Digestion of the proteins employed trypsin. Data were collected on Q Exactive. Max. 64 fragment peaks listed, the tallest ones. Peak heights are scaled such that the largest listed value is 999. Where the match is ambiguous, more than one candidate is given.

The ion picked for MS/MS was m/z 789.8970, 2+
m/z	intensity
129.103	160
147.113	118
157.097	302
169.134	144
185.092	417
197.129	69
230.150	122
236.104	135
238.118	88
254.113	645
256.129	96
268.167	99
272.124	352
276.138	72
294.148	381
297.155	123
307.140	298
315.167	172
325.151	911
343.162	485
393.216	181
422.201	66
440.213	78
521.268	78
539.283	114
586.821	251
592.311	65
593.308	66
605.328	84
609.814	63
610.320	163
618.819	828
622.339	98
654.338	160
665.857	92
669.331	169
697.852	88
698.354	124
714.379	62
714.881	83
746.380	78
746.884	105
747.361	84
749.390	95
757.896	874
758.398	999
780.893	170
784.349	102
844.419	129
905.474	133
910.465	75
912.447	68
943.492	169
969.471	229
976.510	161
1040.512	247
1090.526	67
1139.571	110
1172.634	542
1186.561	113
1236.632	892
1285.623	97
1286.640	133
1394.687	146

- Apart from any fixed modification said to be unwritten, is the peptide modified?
  Yes. Modification(s): oxidation on M14.

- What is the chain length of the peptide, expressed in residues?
  15 residues in total.

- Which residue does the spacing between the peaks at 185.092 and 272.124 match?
  Taking the difference yields 87.032, in agreement with serine (S), residue mass 87.032.

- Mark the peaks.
  147.113 → y1
294.148 → y2
393.216 → y3
669.331 → y5
784.349 → y6
912.447 → y7
969.471 → y8
1040.512 → y9
1139.571 → y10
1236.632 → y11
618.819 → y11 2+
654.338 → y12 2+
1394.687 → y13
697.852 → y13 2+
746.380 → y14 2+
185.092 → b2
272.124 → b3
343.162 → b4
440.213 → b5
539.283 → b6
610.320 → b7
910.465 → b10
1186.561 → b12
129.103 → y1-H2O
230.150 → y2-CH4SO
276.138 → y2-H2O
605.328 → y5-CH4SO
905.474 → y8-CH4SO
976.510 → y9-CH4SO
1172.634 → y11-CH4SO
586.821 → y11-CH4SO 2+
609.814 → y11-H2O 2+
622.339 → y12-CH4SO 2+
665.857 → y13-CH4SO 2+
714.379 → y14-CH4SO 2+
254.113 → b3-H2O
325.151 → b4-H2O
422.201 → b5-H2O
521.268 → b6-H2O
592.311 → b7-H2O
157.097 → a2
315.167 → a4
757.896 → precursor-CH4SO 2+
780.893 → precursor-H2O 2+
169.134 → internal PV-CO
197.129 → internal PV
238.118 → internal PSA-H2O
256.129 → internal PSA
268.167 → internal APV
698.354 → y13 2+ isotope
714.881 → y14-CH4SO 2+ isotope
746.884 → y14 2+ isotope
758.398 → precursor-CH4SO 2+ isotope

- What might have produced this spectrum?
  SPSAPVAGKDFEVM[Oxidation]K, 0.99